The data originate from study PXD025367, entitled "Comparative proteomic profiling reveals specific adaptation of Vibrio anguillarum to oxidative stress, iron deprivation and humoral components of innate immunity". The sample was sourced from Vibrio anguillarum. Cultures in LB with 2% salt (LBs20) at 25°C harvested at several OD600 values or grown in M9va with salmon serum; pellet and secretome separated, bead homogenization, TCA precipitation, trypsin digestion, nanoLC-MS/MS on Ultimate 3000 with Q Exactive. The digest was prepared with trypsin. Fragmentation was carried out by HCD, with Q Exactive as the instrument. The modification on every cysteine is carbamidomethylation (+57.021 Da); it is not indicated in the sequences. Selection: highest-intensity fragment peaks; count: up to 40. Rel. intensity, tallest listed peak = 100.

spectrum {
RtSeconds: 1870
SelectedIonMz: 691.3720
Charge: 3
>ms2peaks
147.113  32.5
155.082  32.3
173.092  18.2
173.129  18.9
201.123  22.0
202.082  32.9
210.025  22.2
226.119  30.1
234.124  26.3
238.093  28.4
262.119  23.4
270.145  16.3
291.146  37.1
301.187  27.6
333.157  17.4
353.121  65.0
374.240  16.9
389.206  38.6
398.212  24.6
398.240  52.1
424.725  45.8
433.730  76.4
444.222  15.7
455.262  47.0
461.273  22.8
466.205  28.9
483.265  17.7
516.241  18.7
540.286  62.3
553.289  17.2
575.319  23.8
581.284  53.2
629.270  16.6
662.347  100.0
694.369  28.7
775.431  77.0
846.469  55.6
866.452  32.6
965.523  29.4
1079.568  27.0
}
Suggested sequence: PGAFAHITAVNFAISNSNLK
Assignment confidence: very high
Molecular formula: C94H146N26O27
Precursor error: +4.4 ppm
Explained intensity: 77%
What each peak is: 147.113 = y1+ | 374.240 = y3+ | 461.273 = y4+ | 575.319 = y5+ | 662.347 = y6+ | 775.431 = y7+ | 846.469 = y8+ | 155.082 = b2+ | 226.119 = b3+ | 444.222 = b5+ | 581.284 = b6+ | 291.146 = b6++ | 694.369 = b7+ | 398.212 = b8++ | 866.452 = b9+ | 433.730 = b9++ | 965.523 = b10+ | 483.265 = b10++ | 1079.568 = b11+ | 540.286 = b11++ | 389.206 = b8-H2O++ | 424.725 = b9-H2O++ | 553.289 = a6+ | 173.092 = int TA | 173.129 = int IS-CO | 201.123 = int IS | 202.082 = int SN | 234.124 = int NF-CO | 262.119 = int NF | 333.157 = int NFA